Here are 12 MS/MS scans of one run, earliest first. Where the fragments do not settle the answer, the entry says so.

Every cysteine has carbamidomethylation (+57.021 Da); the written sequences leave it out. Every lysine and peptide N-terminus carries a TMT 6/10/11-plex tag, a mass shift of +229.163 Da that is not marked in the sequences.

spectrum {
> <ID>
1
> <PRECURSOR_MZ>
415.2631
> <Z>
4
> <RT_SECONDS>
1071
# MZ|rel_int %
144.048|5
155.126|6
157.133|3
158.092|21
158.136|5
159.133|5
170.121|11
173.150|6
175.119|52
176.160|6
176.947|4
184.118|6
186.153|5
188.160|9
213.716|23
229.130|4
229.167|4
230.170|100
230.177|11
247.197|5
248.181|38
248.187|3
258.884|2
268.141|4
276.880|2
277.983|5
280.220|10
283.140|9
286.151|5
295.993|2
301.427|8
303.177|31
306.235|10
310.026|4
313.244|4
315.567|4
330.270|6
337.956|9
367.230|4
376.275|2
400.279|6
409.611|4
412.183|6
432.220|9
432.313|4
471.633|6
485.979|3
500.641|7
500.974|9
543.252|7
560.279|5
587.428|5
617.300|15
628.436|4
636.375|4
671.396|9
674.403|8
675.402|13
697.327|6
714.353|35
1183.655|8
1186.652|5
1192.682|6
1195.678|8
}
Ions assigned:
* 175.119 = y_1 +R
* 303.177 = y_3 +GA
* 432.220 = y_4 +E
* 560.279 = y_5 +Q
* 617.300 = y_6 +G
* 714.353 = y_7 +P
* 587.428 = b_1 +K
* 315.567 = b_2^3 +K
* 409.611 = b_5^3 +PGQ
* 471.633 = b_7^3 +EG
* 158.092 = y_1-NH3
* 229.130 = y_2-NH3
* 286.151 = y_3-NH3
* 543.252 = y_5-NH3
* 697.327 = y_7-NH3
* 283.140 = int. PGQ
* 412.183 = int. PGQE
* 230.170 = tag ion
Leading candidate: KKPGQEGAR
Posterior probability: 0.99
Monoisotopic mass: 1657.0244 Da; Organism: Mus musculus

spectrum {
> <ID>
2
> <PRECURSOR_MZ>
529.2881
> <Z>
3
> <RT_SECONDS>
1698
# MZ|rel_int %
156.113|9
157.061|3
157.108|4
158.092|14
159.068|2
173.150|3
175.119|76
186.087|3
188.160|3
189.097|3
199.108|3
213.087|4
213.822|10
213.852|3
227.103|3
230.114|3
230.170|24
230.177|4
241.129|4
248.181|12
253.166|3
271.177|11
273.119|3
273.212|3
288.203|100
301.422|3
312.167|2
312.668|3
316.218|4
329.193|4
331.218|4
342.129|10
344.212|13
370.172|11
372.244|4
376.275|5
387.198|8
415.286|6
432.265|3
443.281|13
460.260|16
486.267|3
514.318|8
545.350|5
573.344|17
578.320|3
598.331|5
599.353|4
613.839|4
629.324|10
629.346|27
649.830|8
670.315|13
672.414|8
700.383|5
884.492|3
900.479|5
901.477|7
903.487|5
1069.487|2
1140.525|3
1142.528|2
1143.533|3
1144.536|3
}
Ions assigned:
* 175.119 = y_1 +R
* 288.203 = y_2 +L
* 629.324 = y_5 +PED
* 344.212 = b_1 +N
* 443.281 = b_2 +V
* 514.318 = b_3 +A
* 629.346 = b_4 +D
* 700.383 = b_5 +A
* 649.830 = b_10^2
* 157.108 = y_1-H2O
* 158.092 = y_1-NH3
* 271.177 = y_2-NH3
* 316.218 = a_1
* 415.286 = a_2
* 199.108 = int. PE-CO
* 227.103 = int. PE
* 329.193 = int. ATR
* 342.129 = int. PED
* 230.170 = tag ion
Leading candidate: NVADATRPEDLR
Posterior probability: 0.99
Monoisotopic mass: 1584.8423 Da; Organism: Mus musculus

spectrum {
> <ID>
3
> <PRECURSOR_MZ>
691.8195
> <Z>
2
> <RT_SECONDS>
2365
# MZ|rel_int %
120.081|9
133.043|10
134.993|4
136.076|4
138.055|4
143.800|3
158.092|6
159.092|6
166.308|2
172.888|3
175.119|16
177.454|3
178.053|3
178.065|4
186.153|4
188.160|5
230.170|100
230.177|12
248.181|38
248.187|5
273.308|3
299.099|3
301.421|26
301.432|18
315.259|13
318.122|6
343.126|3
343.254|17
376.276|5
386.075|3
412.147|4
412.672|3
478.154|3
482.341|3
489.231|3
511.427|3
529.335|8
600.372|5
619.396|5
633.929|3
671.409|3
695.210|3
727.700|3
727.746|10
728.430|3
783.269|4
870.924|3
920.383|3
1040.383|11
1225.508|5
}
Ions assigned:
* 175.119 = y_1 +R
* 783.269 = y_6
* 1040.383 = y_8 +WA
* 343.254 = b_1 +I
* 529.335 = b_2 +W
* 600.372 = b_3 +A
* 671.409 = b_4 +A
* 728.430 = b_5 +G
* 158.092 = y_1-NH3
* 318.122 = y_2-NH3
* 478.154 = y_3-NH3
* 695.210 = y_5-NH3
* 315.259 = a_1
* 133.043 = Imm-C(cam)
* 159.092 = Imm-W
* 230.170 = tag ion
Leading candidate: IWAAGCCCR
Posterior probability: 0.99
Monoisotopic mass: 1381.6256 Da

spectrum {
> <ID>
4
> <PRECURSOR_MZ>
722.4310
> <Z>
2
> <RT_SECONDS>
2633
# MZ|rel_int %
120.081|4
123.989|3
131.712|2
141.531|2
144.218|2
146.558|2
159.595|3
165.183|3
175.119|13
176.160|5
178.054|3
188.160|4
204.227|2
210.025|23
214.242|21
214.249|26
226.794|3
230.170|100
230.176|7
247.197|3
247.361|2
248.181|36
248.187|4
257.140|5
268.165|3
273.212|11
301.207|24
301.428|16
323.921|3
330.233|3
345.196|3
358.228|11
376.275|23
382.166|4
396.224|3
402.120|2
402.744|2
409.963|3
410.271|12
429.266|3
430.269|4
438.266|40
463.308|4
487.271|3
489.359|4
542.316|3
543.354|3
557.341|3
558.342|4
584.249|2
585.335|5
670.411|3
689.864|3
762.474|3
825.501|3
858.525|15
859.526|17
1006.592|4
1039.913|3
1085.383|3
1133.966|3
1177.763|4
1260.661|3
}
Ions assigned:
* 376.275 = y_1 +K
* 859.526 = y_5
* 430.269 = y_5^2
* 1006.592 = y_6 +F
* 301.207 = b_1 +A
* 438.266 = b_2 +H
* 585.335 = b_3 +F
* 273.212 = a_1
* 410.271 = a_2
* 557.341 = a_3
* 120.081 = Imm-F
* 230.170 = tag ion
Leading candidate: AHFSPIWK
Posterior probability: 0.80

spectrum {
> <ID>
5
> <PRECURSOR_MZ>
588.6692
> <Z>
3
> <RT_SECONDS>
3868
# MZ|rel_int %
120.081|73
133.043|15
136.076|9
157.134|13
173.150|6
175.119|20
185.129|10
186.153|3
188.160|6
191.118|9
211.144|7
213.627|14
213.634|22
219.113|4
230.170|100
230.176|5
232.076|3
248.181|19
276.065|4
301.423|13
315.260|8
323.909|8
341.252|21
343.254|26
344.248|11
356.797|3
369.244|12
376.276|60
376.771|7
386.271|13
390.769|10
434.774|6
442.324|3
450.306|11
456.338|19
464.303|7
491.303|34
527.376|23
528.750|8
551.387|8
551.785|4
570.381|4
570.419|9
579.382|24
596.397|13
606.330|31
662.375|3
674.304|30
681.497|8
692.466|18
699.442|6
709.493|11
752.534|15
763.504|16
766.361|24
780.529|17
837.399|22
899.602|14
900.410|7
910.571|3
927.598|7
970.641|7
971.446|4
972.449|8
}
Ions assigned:
* 376.276 = y_1 +K
* 491.303 = y_2 +D
* 606.330 = y_3 +D
* 766.361 = y_4 +C
* 837.399 = y_5 +A
* 386.271 = b_1 +R
* 709.493 = b_4 +PLL
* 780.529 = b_5 +A
* 390.769 = b_5^2
* 927.598 = b_6 +F
* 464.303 = b_6^2
* 579.382 = b_3-NH3
* 692.466 = b_4-NH3
* 763.504 = b_5-NH3
* 910.571 = b_6-NH3
* 681.497 = a_4
* 752.534 = a_5
* 899.602 = a_6
* 157.134 = int. LA-CO
* 185.129 = int. LA
* 191.118 = int. AF-CO
* 211.144 = int. PL
* 219.113 = int. AF
* 232.076 = int. AC
* 276.065 = int. CD
* 120.081 = Imm-F
* 133.043 = Imm-C(cam)
* 230.170 = tag ion
Leading candidate: RPLLAFACDDK
Posterior probability: 0.99
Monoisotopic mass: 1762.9806 Da; Organism: Mus musculus

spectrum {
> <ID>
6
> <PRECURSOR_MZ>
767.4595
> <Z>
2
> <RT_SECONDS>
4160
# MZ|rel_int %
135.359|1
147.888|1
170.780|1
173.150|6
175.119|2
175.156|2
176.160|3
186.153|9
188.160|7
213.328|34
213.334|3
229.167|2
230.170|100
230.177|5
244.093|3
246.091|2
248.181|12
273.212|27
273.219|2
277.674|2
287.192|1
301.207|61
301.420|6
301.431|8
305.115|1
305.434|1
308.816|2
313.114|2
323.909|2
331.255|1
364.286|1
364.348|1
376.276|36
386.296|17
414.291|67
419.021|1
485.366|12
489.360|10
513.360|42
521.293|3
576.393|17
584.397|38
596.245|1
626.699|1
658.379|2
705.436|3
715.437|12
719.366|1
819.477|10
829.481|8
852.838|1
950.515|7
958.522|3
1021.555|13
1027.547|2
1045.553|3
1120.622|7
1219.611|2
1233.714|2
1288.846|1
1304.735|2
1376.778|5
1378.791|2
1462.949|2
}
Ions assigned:
* 376.276 = y_1 +K
* 489.360 = y_2 +L
* 576.393 = y_3 +S
* 705.436 = y_4 +E
* 819.477 = y_5 +N
* 950.515 = y_6 +M
* 1021.555 = y_7 +A
* 1120.622 = y_8 +V
* 1233.714 = y_9 +L
* 301.207 = b_1 +A
* 414.291 = b_2 +L
* 513.360 = b_3 +V
* 584.397 = b_4 +A
* 715.437 = b_5 +M
* 829.481 = b_6 +N
* 958.522 = b_7 +E
* 1045.553 = b_8 +S
* 1027.547 = b_8-H2O
* 273.212 = a_1
* 386.296 = a_2
* 485.366 = a_3
* 244.093 = int. NE
* 246.091 = int. MN
* 230.170 = tag ion
Leading candidate: ALVAMNESLK
Posterior probability: 0.99
Monoisotopic mass: 1532.9002 Da; Organism: Mus musculus

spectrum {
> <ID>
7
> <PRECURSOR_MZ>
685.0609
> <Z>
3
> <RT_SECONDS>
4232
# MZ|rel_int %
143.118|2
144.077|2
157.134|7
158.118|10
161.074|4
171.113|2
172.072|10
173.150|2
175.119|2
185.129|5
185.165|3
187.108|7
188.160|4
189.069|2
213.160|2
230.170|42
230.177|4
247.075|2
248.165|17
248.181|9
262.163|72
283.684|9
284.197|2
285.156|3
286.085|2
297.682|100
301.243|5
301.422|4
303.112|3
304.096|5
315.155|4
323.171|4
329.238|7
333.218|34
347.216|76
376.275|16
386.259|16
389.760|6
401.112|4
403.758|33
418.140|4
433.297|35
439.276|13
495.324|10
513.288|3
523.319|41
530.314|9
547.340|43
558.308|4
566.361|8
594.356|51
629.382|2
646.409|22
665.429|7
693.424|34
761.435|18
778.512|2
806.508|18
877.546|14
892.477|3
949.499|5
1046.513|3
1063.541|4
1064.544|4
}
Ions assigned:
* 376.275 = y_1 +K
* 433.297 = y_2 +G
* 547.340 = y_3 +N
* 646.409 = y_4 +V
* 761.435 = y_5 +D
* 892.477 = y_6 +M
* 949.499 = y_7 +G
* 1063.541 = y_8 +N
* 329.238 = b_1 +V
* 386.259 = b_2 +G
* 523.319 = b_3 +H
* 262.163 = b_3^2
* 594.356 = b_4 +A
* 297.682 = b_4^2
* 693.424 = b_5 +V
* 347.216 = b_5^2
* 806.508 = b_6 +L
* 403.758 = b_6^2
* 877.546 = b_7 +A
* 439.276 = b_7^2
* 530.314 = y_3-NH3
* 629.382 = y_4-NH3
* 1046.513 = y_8-NH3
* 301.243 = a_1
* 495.324 = a_3
* 566.361 = a_4
* 665.429 = a_5
* 778.512 = a_6
* 143.118 = int. AV-CO
* 144.077 = int. NG-CO
* 157.134 = int. LA-CO
* 161.074 = int. GM-CO
* 171.113 = int. AV
* 172.072 = int. NG
* 185.129 = int. LA
* 185.165 = int. VL-CO
* 189.069 = int. GM
* 213.160 = int. VL
* 247.075 = int. MD
* 284.197 = int. AVL
* 285.156 = int. ING
* 303.112 = int. NGM
* 304.096 = int. GMD
* 418.140 = int. NGMD
* 230.170 = tag ion
* 1064.544 = y_8+i
Leading candidate: VGHAVLAINGMDVNGK
Posterior probability: 0.99
Monoisotopic mass: 2052.1556 Da; Organism: Mus musculus

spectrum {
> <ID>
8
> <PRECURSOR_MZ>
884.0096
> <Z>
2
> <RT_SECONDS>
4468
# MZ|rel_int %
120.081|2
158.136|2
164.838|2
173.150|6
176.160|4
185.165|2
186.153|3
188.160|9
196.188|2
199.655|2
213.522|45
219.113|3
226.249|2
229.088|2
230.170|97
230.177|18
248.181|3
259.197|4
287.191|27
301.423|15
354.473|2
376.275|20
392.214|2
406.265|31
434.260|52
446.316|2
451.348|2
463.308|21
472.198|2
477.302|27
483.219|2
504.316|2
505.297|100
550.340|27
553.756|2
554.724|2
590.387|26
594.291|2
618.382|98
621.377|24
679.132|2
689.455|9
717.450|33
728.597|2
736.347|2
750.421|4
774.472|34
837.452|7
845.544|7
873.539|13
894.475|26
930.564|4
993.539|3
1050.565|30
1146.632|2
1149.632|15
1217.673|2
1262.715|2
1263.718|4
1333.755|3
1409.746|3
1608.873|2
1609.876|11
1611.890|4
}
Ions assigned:
* 376.275 = y_1 +K
* 463.308 = y_2 +S
* 550.340 = y_3 +S
* 621.377 = y_4 +A
* 750.421 = y_5 +E
* 837.452 = y_6 +S
* 894.475 = y_7 +G
* 993.539 = y_8 +V
* 1050.565 = y_9 +G
* 1149.632 = y_10 +V
* 1262.715 = y_11 +L
* 1333.755 = y_12 +A
* 287.191 = b_1 +G
* 434.260 = b_2 +F
* 505.297 = b_3 +A
* 618.382 = b_4 +L
* 717.450 = b_5 +V
* 774.472 = b_6 +G
* 873.539 = b_7 +V
* 930.564 = b_8 +G
* 1146.632 = b_10 +SE
* 1217.673 = b_11 +A
* 259.197 = a_1
* 406.265 = a_2
* 477.302 = a_3
* 590.387 = a_4
* 689.455 = a_5
* 845.544 = a_7
* 219.113 = int. FA
* 120.081 = Imm-F
* 230.170 = tag ion
Leading candidate: GFALVGVGSEASSK
Posterior probability: 0.99
Monoisotopic mass: 1765.9980 Da; Organism: Mus musculus

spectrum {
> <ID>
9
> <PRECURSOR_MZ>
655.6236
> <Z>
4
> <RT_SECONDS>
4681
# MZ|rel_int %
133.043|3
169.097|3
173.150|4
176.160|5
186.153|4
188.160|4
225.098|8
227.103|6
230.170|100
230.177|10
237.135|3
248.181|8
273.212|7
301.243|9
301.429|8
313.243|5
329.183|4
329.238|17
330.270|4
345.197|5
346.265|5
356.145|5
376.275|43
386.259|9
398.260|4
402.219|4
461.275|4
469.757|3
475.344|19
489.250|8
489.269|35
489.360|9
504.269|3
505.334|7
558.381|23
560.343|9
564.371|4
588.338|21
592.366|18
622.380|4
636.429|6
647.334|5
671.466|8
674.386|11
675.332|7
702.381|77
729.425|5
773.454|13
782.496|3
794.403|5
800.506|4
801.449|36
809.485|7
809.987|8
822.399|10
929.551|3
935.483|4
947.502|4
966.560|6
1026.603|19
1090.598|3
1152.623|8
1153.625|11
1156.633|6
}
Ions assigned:
* 376.275 = y_1 +K
* 475.344 = y_2 +V
* 622.380 = y_3 +M[+15.9949]
* 1090.598 = y_7
* 329.238 = b_1 +V
* 489.269 = b_2 +C
* 588.338 = b_3 +V
* 702.381 = b_4 +N
* 801.449 = b_5 +V
* 469.757 = b_6^2 +H
* 558.381 = y_3-CH4SO
* 671.466 = y_4-CH4SO
* 800.506 = y_5-CH4SO
* 929.551 = y_6-CH4SO
* 1026.603 = y_7-CH4SO
* 504.269 = b_7-H2O^2
* 301.243 = a_1
* 461.275 = a_2
* 560.343 = a_3
* 674.386 = a_4
* 773.454 = a_5
* 356.145 = int. PEE
* 592.366 = int. SFK
* 729.425 = int. HSFK
* 133.043 = Imm-C(cam)
* 230.170 = tag ion
Leading candidate: VCVNVHSFKPEELM[+15.9949]VK
Posterior probability: 0.99
Monoisotopic mass: 2618.4533 Da; Organism: Mus musculus
Probable co-eluting peptide: DGSWFLK/2 at m/z 655.88, with b_2 402.219, b_3 489.250, y_2 489.360, y_3 636.429, b_4 675.332, b_5 822.399, b_6 935.483, y_6 966.560

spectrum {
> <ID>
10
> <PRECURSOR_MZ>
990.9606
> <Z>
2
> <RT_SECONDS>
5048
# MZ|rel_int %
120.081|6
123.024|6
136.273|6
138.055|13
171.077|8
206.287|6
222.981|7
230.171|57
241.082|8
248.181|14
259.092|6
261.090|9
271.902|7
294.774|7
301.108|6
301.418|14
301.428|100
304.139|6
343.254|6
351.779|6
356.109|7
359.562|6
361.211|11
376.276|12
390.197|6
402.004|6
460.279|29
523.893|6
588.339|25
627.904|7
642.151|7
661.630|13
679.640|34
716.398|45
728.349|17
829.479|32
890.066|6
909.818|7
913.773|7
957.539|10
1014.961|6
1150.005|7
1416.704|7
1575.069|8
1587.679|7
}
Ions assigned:
* 361.211 = b_1 +M
* 460.279 = b_2 +V
* 588.339 = b_3 +Q
* 716.398 = b_4 +Q
* 829.479 = b_5 +L
* 957.539 = b_6 +Q
* 230.171 = tag ion
Leading candidate: MVQQLQEDVDMEEAS
Posterior probability: 0.90
Monoisotopic mass: 1979.9019 Da

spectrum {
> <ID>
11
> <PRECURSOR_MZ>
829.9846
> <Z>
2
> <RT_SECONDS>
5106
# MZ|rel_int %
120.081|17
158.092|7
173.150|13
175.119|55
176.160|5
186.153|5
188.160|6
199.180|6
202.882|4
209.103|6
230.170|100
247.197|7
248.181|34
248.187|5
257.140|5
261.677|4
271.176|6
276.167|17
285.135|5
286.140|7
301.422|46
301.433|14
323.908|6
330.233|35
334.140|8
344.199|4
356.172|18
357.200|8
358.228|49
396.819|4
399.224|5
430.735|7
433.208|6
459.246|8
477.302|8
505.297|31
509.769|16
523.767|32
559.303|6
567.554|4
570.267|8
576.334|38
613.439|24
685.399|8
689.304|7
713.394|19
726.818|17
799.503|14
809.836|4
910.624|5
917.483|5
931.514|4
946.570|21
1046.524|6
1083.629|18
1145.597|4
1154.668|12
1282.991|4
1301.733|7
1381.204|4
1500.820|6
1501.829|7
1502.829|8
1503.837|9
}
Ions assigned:
* 175.119 = y_1 +R
* 613.439 = y_5
* 799.503 = y_7 +GE
* 946.570 = y_8 +F
* 1083.629 = y_9 +H
* 1154.668 = y_10 +A
* 1301.733 = y_11 +F
* 358.228 = b_1 +Q
* 505.297 = b_2 +F
* 576.334 = b_3 +A
* 713.394 = b_4 +H
* 917.483 = b_6 +FG
* 459.246 = b_6^2
* 1046.524 = b_7 +E
* 523.767 = b_7^2
* 1145.597 = b_8 +V
* 158.092 = y_1-NH3
* 271.176 = y_2-NH3
* 559.303 = b_3-NH3
* 330.233 = a_1
* 477.302 = a_2
* 685.399 = a_4
* 209.103 = int. AH
* 257.140 = int. HF-CO
* 285.135 = int. HF
* 286.140 = int. GEV
* 334.140 = int. FGE
* 356.172 = int. FAH
* 399.224 = int. GEVI
* 433.208 = int. FGEV
* 120.081 = Imm-F
* 230.170 = tag ion
Leading candidate: QFAHFGEVILIR
Posterior probability: 0.99
Monoisotopic mass: 1657.9507 Da; Organism: Mus musculus

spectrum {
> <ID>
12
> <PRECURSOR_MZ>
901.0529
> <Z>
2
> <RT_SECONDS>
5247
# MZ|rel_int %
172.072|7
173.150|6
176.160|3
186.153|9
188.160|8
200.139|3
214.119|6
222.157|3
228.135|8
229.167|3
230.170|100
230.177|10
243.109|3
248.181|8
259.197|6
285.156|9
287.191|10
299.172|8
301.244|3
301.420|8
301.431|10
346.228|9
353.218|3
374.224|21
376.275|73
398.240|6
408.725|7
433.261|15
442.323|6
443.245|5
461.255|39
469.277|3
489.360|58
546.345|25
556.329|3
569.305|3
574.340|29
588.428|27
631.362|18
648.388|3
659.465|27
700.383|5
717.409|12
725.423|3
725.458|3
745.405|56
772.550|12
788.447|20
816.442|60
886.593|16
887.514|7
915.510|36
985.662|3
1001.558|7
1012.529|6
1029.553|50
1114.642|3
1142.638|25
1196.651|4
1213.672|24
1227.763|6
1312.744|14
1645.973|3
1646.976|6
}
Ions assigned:
* 376.275 = y_1 +K
* 489.360 = y_2 +L
* 588.428 = y_3 +V
* 659.465 = y_4 +A
* 772.550 = y_5 +L
* 886.593 = y_6 +N
* 985.662 = y_7 +V
* 1227.763 = y_10 +GNA
* 287.191 = b_1 +G
* 374.224 = b_2 +S
* 461.255 = b_3 +S
* 574.340 = b_4 +L
* 631.362 = b_5 +G
* 745.405 = b_6 +N
* 816.442 = b_7 +A
* 915.510 = b_8 +V
* 1029.553 = b_9 +N
* 1142.638 = b_10 +L
* 1213.672 = b_11 +A
* 1312.744 = b_12 +V
* 443.245 = b_3-H2O
* 556.329 = b_4-H2O
* 1012.529 = b_9-NH3
* 1196.651 = b_11-NH3
* 259.197 = a_1
* 346.228 = a_2
* 433.261 = a_3
* 546.345 = a_4
* 717.409 = a_6
* 788.447 = a_7
* 887.514 = a_8
* 1001.558 = a_9
* 1114.642 = a_10
* 172.072 = int. GN
* 200.139 = int. NL-CO
* 214.119 = int. VN
* 228.135 = int. NL
* 243.109 = int. GNA
* 285.156 = int. LGN
* 299.172 = int. NLA
* 398.240 = int. AVNL
* 230.170 = tag ion
Leading candidate: GSSLGNAVNLAVLK
Posterior probability: 0.99
Monoisotopic mass: 1800.0875 Da; Organism: Mus musculus

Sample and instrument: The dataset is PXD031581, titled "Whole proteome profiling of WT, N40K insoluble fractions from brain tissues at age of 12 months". Sampled organism(s): Mus musculus. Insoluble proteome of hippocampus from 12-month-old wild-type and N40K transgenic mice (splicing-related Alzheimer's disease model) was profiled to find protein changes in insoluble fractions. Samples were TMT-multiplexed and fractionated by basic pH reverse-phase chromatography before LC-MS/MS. Protease used: trypsin. For these measurements the instrument was Q Exactive HF and fragmentation was done by HCD.